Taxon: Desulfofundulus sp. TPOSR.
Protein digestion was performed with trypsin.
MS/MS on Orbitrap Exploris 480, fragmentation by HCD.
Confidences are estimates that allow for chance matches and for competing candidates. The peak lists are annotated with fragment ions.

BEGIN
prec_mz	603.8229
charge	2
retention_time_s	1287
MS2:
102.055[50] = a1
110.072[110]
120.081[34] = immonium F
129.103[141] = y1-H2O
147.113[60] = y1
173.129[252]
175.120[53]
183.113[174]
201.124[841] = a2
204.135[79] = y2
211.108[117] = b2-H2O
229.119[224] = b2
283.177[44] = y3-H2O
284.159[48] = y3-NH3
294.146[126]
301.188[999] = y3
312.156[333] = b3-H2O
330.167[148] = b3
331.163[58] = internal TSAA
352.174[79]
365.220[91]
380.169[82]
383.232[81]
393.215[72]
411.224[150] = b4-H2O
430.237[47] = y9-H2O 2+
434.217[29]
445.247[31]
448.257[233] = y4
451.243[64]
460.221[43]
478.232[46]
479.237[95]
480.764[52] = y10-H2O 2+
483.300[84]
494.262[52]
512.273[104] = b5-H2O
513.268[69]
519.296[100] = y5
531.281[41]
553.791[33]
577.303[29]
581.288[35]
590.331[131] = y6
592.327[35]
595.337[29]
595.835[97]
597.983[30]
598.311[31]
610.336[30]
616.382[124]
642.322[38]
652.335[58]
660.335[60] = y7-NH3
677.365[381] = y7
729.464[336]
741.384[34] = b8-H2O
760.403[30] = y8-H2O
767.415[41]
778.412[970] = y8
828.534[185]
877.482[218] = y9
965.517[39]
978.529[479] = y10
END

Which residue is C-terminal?
Lysine [K].

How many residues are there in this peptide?
Residues: 12.

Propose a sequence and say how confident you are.
EVTVTSAAFPGK
Match confidence: 0.99

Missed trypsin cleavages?
Missed cleavages: none.

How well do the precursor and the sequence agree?
The calculated value is m/z 603.8219, and the resulting error is +1.7 ppm.

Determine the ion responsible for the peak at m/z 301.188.
The signal at m/z 301.188 corresponds to y3, namely the last 3 residues (PGK), charge 1+.